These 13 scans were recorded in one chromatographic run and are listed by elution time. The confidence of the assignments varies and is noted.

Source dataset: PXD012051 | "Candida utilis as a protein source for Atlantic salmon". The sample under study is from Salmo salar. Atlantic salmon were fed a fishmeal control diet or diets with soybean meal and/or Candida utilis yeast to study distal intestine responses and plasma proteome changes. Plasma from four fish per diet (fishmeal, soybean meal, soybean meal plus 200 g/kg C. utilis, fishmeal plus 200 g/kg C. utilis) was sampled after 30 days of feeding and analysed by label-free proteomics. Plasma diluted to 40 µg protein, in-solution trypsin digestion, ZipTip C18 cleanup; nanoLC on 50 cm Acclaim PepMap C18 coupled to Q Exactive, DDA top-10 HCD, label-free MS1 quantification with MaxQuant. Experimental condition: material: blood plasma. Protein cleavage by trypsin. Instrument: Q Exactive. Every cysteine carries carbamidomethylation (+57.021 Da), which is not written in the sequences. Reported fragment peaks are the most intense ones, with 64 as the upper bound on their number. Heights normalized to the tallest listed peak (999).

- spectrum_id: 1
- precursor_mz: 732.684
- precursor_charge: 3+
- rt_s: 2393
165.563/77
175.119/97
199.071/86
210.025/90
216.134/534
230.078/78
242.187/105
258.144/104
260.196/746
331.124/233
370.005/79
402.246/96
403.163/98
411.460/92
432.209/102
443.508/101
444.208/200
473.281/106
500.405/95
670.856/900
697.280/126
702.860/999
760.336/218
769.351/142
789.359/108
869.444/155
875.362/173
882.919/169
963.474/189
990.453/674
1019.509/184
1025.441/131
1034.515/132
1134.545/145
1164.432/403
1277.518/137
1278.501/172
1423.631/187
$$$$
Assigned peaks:
260.20,y2+
1019.51,y8+
1134.55,y9+
1423.63,y11+
990.45,y16++
216.13,b2+
432.21,b4+
242.19,y2-H2O+
760.34,y12-NH3++
331.12,TDN internal
403.16,ICE internal
444.21,TDNL internal
Best candidate: SKTDNLICEDTSYRHDIK via the M+1 peak (90%)

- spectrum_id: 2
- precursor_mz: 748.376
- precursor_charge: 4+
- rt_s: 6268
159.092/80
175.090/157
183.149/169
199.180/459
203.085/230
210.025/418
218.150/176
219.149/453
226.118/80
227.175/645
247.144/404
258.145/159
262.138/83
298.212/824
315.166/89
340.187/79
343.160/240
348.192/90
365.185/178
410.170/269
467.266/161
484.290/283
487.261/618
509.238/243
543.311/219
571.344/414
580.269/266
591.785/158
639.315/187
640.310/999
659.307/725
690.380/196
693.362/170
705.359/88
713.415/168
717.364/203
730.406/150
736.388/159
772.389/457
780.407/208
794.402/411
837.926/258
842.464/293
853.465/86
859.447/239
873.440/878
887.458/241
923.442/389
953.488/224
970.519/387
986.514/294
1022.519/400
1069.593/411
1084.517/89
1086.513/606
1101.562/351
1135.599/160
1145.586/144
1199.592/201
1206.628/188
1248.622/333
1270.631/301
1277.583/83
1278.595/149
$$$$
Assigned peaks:
543.31,y5+
690.38,y6+
780.41,y13++
837.93,y14++
887.46,y15++
484.29,b4+
258.15,y2-H2O+
1101.56,y9-NH3+
467.27,b4-NH3+
1084.52,b19-H2O++
159.09,imm. W
Best candidate: KQLNPAETGEM[Oxidation]VDGDRLEWLFGPLEK via the M+2 peak (50%) / KQLNP[Oxidation]AETGEMVDGDRLEWLFGPLEK via the M+2 peak (10%) / anything else (40%)
Same sequence; the site is what is uncertain.

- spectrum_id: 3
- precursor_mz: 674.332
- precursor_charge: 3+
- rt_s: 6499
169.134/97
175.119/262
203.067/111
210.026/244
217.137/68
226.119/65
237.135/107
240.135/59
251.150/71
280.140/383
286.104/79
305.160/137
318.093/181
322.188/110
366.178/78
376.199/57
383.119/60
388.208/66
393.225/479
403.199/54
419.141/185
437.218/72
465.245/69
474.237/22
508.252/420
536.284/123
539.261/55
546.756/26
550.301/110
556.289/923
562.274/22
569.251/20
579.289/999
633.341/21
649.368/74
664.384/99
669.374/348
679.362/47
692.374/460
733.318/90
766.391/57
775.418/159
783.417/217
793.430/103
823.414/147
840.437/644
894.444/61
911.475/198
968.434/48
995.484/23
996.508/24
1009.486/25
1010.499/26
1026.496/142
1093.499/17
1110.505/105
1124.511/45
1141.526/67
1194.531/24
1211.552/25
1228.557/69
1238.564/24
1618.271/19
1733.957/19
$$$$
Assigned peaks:
175.12,y1+
322.19,y2+
556.29,y4+
669.37,y5+
783.42,y6+
840.44,y7+
911.48,y8+
1026.50,y9+
1141.53,y10+
1228.56,y11+
280.14,b2+
393.23,b3+
508.25,b4+
579.29,b5+
692.37,b6+
995.48,b9+
1110.51,b10+
1238.56,b12+
305.16,y2-NH3+
376.20,y3-NH3+
539.26,y4-NH3+
766.39,y6-NH3+
823.41,y7-NH3+
894.44,y8-NH3+
1124.51,y10-NH3+
775.42,b7-H2O+
388.21,b7-H2O++
546.76,b10-H2O++
203.07,SD internal
251.15,HL internal
318.09,SDD internal
366.18,HLD internal
419.14,TSDD internal
437.22,HLDA internal
Best candidate: [Carbamyl]-VHLDAITSDDAGNIYAFR (90%)

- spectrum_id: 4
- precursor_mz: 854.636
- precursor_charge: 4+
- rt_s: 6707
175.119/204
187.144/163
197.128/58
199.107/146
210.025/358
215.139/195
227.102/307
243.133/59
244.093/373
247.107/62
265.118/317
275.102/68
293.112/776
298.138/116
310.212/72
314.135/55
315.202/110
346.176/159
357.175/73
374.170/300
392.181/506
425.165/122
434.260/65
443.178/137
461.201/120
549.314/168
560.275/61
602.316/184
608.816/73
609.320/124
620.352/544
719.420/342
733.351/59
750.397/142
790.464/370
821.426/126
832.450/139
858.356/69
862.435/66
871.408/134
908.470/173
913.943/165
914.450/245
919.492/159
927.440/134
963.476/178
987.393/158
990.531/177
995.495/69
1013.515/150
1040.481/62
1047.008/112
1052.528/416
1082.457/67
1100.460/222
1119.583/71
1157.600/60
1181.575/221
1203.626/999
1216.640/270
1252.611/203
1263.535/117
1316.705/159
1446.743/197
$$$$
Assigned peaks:
175.12,y1+
549.31,y4+
620.35,y5+
719.42,y6+
790.46,y7+
919.49,y8+
990.53,y9+
1119.58,y10+
1216.64,y11+
608.82,y11++
858.36,b8+
987.39,b9+
1100.46,b10+
1263.54,b11+
1082.46,b10-H2O+
298.14,PEA internal
314.14,PES internal
374.17,FPE internal
443.18,PESE internal
461.20,FPES internal
609.32,y11++ iso1
Best candidate: GASNRPCDEIYCGQFPESEPEAEAVANFLR via the M+2 peak (90%)

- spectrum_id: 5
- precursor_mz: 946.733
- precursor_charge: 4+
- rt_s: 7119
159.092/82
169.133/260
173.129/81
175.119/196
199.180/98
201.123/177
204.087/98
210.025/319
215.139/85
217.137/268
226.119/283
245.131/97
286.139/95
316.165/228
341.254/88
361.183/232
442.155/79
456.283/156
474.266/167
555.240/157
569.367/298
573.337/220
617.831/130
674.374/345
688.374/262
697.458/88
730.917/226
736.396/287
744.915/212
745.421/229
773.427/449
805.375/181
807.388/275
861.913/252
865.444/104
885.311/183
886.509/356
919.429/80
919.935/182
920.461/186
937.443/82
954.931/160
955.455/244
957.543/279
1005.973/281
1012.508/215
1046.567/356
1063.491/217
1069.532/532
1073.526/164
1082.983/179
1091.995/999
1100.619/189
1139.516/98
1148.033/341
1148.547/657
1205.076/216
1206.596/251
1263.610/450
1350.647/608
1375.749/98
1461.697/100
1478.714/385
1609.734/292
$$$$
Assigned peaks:
175.12,y1+
361.18,y3+
474.27,y4+
573.34,y5+
736.40,y6+
865.44,y7+
1012.51,y8+
1069.53,y9+
1206.60,y10+
1263.61,y11+
1350.65,y12+
1478.71,y13+
1609.73,y14+
805.38,y14++
861.91,y15++
919.43,y16++
954.93,y17++
1148.03,y21++
341.25,b3+
456.28,b4+
569.37,b5+
697.46,b6+
1375.75,b12+
688.37,b12++
744.92,b13++
1461.70,y13-NH3+
1082.98,y20-NH3++
1139.52,y21-NH3++
217.14,LM-CO internal
245.13,LM internal
286.14,IGD internal
745.42,b13++ iso1
919.94,y16++ iso1
Best candidate: KVLDLKEGESYLLIGDTADLMQSGHGFEYVLGER via the M+1 peak (99%)

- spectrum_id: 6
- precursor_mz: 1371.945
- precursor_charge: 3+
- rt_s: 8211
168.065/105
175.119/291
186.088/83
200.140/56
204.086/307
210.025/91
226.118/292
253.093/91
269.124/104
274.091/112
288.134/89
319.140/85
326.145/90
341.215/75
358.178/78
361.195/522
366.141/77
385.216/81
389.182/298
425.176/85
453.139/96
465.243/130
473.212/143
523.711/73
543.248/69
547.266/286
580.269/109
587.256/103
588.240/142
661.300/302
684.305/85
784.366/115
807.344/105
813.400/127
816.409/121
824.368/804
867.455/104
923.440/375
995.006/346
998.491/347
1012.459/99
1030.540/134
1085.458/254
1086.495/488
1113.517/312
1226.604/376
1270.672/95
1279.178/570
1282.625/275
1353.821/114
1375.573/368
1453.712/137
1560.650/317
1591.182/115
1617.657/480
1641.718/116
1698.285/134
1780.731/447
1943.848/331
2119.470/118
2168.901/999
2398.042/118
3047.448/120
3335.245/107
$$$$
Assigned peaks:
175.12,y1+
361.20,y2+
547.27,y4+
661.30,y5+
824.37,y6+
923.44,y7+
1086.50,y8+
1375.57,y10+
1560.65,y12+
1617.66,y13+
1780.73,y14+
1085.46,y17++
2398.04,y19+
1591.18,y26++
1641.72,y27++
1698.29,y28++
807.34,y6-NH3+
269.12,b3-H2O+
326.15,b4-H2O+
473.21,b5-H2O+
587.26,b6-H2O+
588.24,b6-NH3+
186.09,QG internal
253.09,DH internal
319.14,GFN internal
465.24,DHVL internal
Best candidate: GTQGFNILTGEFVDHVLDPQ[Deamidated]YYGGQCEYVYNGEWR via the M+1 peak (85%) / anything else (15%)

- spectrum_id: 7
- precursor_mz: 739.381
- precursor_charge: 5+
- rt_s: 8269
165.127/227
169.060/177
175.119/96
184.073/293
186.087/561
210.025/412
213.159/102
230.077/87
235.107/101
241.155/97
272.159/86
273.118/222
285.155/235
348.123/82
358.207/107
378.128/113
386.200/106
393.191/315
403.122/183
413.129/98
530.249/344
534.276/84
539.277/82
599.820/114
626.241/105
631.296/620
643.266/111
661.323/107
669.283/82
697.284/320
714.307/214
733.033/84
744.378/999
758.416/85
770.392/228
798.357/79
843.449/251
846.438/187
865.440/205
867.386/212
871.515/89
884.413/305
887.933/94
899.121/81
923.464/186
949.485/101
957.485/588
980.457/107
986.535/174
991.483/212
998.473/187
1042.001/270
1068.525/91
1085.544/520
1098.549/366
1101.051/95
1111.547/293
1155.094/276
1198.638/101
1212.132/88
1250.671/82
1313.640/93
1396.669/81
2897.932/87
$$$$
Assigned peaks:
175.12,y1+
393.19,y3+
530.25,y4+
631.30,y5+
744.38,y6+
843.45,y7+
957.49,y8+
1085.54,y9+
1198.64,y10+
599.82,y10++
1313.64,y11+
991.48,y17++
661.32,y17+++
1042.00,y18++
1155.09,y20++
770.39,y20+++
186.09,b2+
285.16,b3+
643.27,b6+
714.31,b7+
884.41,b9+
1098.55,b11+
1068.53,y9-NH3+
534.28,y9-H2O++
169.06,b2-NH3+
626.24,b6-NH3+
697.28,b7-NH3+
867.39,b9-NH3+
980.46,b10-NH3+
923.46,prec++++
213.16,VI internal
230.08,DN internal
272.16,GLT internal
273.12,TGN internal
348.12,TMD internal
386.20,LTGN internal
Best candidate: ANVDNEALGLTGNIILTHADLTMDIQNVITHSMR via the M+2 peak (95%)

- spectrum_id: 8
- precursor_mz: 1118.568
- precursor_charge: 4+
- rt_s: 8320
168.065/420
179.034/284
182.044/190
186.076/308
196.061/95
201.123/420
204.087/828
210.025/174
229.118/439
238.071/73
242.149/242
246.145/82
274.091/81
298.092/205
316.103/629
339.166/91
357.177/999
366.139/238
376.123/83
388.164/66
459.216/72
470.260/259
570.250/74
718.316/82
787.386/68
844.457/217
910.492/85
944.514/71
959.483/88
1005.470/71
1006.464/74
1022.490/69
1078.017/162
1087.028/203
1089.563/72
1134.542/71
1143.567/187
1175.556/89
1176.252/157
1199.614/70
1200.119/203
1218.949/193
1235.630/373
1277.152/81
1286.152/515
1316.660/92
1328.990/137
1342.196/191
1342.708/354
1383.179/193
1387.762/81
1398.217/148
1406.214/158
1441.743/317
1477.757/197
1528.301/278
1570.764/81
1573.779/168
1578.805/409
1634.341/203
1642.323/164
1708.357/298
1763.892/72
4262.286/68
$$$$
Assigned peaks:
844.46,y7+
959.48,y8+
1316.66,y11+
1573.78,y13+
787.39,y13++
1022.49,y17++
1087.03,y18++
1143.57,y19++
1200.12,y20++
1235.63,y21++
1286.15,y22++
1342.71,y23++
1477.76,y26++
1528.30,y27++
1578.81,y28++
1708.36,y30++
229.12,b2+
357.18,b3+
470.26,b4+
1078.02,y18-H2O++
1134.54,y19-H2O++
1277.15,y22-H2O++
1398.22,y24-NH3++
1634.34,y29-NH3++
1763.89,y31-NH3++
339.17,b3-H2O+
1570.76,b14-H2O+
201.12,a2+
242.15,LQ internal
388.16,QQM internal
Best candidate: DLQIQTTQQMQTTAAQITALLQ[Deamidated]QVQDKEDEIDRVQAENK (65%) / DLQIQTTQQMQTTAAQITALLQQ[Deamidated]VQDKEDEIDRVQAENK (15%) / DLQIQTTQQMQTTAAQITALLQQVQ[Deamidated]DKEDEIDRVQAENK (10%)
Same sequence; the site is what is uncertain.

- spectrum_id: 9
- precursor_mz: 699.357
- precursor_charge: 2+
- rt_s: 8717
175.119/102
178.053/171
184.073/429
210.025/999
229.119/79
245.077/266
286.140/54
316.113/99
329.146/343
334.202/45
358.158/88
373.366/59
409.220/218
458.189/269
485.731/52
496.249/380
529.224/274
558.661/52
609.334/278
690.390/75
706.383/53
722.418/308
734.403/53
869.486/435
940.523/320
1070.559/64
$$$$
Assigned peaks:
175.12,y1+
409.22,y3+
496.25,y4+
609.33,y5+
722.42,y6+
869.49,y7+
940.52,y8+
329.15,b3+
458.19,b4+
529.22,b5+
229.12,LD internal
245.08,DE internal
316.11,DEA internal
358.16,LDE internal
Best candidate: [Carbamyl]-GLDEAFLLSSFR (90%)

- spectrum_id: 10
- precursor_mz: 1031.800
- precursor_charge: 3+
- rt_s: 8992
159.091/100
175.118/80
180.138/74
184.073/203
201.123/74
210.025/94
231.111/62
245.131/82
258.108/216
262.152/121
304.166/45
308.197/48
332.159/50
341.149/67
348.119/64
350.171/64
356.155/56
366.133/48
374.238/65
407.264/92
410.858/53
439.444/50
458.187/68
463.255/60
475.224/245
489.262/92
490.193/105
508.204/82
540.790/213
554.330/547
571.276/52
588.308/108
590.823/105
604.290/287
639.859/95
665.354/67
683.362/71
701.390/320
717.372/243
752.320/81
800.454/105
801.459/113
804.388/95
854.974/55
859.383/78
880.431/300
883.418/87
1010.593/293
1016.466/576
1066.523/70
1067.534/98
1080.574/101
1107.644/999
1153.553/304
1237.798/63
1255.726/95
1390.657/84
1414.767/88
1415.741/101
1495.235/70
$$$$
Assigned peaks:
374.24,y3+
489.26,y4+
604.29,y5+
717.37,y6+
880.43,y7+
1066.52,y8+
1153.55,y9+
258.11,b3+
508.20,b5+
883.42,b8+
490.19,b5-H2O+
752.32,b7-H2O+
332.16,SYV-H2O internal
350.17,SYV internal
458.19,LDDN internal
463.26,SYVL internal
159.09,imm. W
1067.53,y8+ iso1
Best candidate: AADYSYVLMFTVSDENMSWYLDDNIK via the M+3 peak (85%) / anything else (15%)

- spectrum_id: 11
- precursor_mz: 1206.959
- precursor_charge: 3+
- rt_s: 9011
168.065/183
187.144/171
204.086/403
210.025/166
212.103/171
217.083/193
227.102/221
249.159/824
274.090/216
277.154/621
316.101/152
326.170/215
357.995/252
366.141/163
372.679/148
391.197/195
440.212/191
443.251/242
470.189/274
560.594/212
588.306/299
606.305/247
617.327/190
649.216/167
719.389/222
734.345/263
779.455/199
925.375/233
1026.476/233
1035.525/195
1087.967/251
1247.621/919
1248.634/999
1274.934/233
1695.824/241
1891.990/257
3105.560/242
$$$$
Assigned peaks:
1247.62,y11+
1891.99,y17+
277.15,b2+
606.31,b5+
719.39,b6+
588.31,b5-H2O+
249.16,a2+
326.17,PEV internal
391.20,LYN internal
440.21,NPEV internal
443.25,LLDT internal
470.19,PDEQ internal
617.33,PEVYK internal
1248.63,y11+ iso1
Best candidate: YLLDTLLYNPEVYKGPPFFVPDEQVQSLFGK via the M+2 peak (55%) / YLLDTLLYN[Deamidated]PEVYKGPPFFVPDEQVQSLFGK via the M+1 peak (5%) / anything else (40%)
A deamidated peptide is hard to tell from a heavier isotope of the unmodified one.

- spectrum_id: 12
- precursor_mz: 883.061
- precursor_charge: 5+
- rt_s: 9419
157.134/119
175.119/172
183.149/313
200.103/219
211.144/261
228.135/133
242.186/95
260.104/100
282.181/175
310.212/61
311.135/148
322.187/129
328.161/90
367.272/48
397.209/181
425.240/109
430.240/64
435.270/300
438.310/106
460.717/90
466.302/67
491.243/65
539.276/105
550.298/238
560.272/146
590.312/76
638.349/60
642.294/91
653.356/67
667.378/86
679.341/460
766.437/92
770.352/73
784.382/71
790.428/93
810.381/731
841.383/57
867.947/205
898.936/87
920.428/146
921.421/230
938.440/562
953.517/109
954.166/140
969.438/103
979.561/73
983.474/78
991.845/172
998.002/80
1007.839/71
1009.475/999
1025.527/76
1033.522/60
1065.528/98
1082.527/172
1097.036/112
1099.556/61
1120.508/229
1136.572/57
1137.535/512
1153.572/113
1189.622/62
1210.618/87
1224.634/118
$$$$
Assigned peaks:
175.12,y1+
322.19,y2+
435.27,y3+
550.30,y4+
679.34,y5+
810.38,y6+
938.44,y7+
1009.48,y8+
1137.54,y9+
282.18,b3+
466.30,b5+
1153.57,b11+
1033.52,b19++
920.43,y7-H2O+
921.42,y7-NH3+
460.72,y7-H2O++
1120.51,y9-NH3+
157.13,a2+
438.31,a5+
183.15,PL-CO internal
200.10,QA internal
211.14,PL internal
228.14,VQ internal
242.19,LK internal
260.10,MQ internal
310.21,PLV internal
328.16,QAQ internal
397.21,PLAD internal
425.24,PLVD internal
638.35,PLVDNV internal
642.29,PLADNM internal
Best candidate: LAPLADNMQAQLKPLAENM[Oxidation]QAQLKPLVDNVQAQMEDLFR via the M+3 peak (65%) / LAPLADNM[Oxidation]QAQLKPLAENMQAQLKPLVDNVQAQMEDLFR via the M+3 peak (10%) / anything else (25%)
Same sequence; the site is what is uncertain.

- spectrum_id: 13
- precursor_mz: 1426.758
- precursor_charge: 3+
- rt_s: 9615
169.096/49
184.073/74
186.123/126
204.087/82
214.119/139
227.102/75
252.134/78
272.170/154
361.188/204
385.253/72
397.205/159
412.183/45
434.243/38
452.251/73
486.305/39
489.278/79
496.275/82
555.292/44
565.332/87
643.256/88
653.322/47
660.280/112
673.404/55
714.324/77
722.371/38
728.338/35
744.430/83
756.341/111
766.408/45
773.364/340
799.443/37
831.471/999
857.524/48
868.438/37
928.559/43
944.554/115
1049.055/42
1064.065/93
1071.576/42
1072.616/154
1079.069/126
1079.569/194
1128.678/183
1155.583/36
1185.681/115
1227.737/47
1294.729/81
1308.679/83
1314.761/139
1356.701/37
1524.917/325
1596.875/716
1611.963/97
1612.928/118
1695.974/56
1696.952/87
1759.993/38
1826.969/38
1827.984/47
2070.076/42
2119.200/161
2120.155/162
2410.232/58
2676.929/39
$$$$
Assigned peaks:
272.17,y2+
385.25,y3+
486.31,y4+
831.47,y7+
944.55,y8+
1072.62,y9+
1185.68,y10+
1314.76,y11+
1596.88,y14+
1826.97,y16+
2070.08,y18+
660.28,b6+
773.36,b7+
1155.58,b11+
643.26,b6-NH3+
756.34,b7-NH3+
169.10,PA internal
227.10,PE internal
397.21,PEIG internal
412.18,PANE internal
653.32,PANEIQ internal
714.32,PEIGWM internal
1827.98,y16+ iso1
Best candidate: SSEELNIPATLSIP[Oxidation]AIDVPEIGWMVPANEIQIPTFTIPR via the M+3 peak (30%) / SSEELNIPATLSIPAIDVP[Oxidation]EIGWMVPANEIQIPTFTIPR via the M+3 peak (30%) / SSEELNIPATLSIPAIDVPEIGWM[Oxidation]VPANEIQIPTFTIPR via the M+3 peak (20%) / SSEELNIPATLSIPAIDVPEIGW[Oxidation]MVPANEIQIPTFTIPR via the M+3 peak (5%) / anything else (15%)
Same sequence; the site is what is uncertain.